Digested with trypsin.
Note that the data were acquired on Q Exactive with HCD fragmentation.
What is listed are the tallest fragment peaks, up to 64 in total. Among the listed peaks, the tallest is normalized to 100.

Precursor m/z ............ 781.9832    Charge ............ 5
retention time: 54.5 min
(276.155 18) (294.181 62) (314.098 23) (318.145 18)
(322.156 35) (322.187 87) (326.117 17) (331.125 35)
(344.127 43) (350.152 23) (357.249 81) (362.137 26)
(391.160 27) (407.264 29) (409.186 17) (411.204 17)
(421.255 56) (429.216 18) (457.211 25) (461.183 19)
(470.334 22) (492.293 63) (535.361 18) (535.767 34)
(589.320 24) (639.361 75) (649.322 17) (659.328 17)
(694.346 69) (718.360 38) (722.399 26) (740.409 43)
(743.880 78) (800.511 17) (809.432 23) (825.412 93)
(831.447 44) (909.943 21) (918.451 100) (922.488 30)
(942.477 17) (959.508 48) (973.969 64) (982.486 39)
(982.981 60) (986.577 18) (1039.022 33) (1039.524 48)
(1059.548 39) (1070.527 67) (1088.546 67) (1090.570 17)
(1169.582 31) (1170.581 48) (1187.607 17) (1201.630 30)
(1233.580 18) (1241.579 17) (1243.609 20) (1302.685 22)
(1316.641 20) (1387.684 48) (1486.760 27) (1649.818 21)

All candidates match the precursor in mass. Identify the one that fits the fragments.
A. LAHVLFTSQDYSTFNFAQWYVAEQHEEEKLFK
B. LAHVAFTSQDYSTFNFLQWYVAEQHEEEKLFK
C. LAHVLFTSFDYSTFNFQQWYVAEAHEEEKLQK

Option B: LAHVAFTSQDYSTFNFLQWYVAEQHEEEKLFK.

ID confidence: firm, 99%
Peaks accounted for: 294.181 (y2); 407.264 (y3); 535.361 (y4); 922.488 (y7); 1059.548 (y8); 1187.607 (y9); 1316.641 (y10); 1387.684 (y11); 694.346 (y11^2); 1486.760 (y12); 743.880 (y12^2); 1649.818 (y13); 825.412 (y13^2); 918.451 (y14^2); 982.486 (y15^2); 1039.022 (y16^2); 1169.582 (y18^2); 322.187 (b3); 421.255 (b4); 492.293 (b5); 639.361 (b6); 740.409 (b7); 1070.527 (b10); 535.767 (b10^2); 1233.580 (b11); 1170.581 (y9-NH3); 909.943 (y14-NH3^2); 973.969 (y15-NH3^2); 722.399 (b7-H2O); 809.432 (b8-H2O); 322.156 (internal WY-CO); 331.125 (internal SQD); 350.152 (internal WY); 409.186 (internal FNF); 982.981 (y15^2+i); 1039.524 (y16^2+i)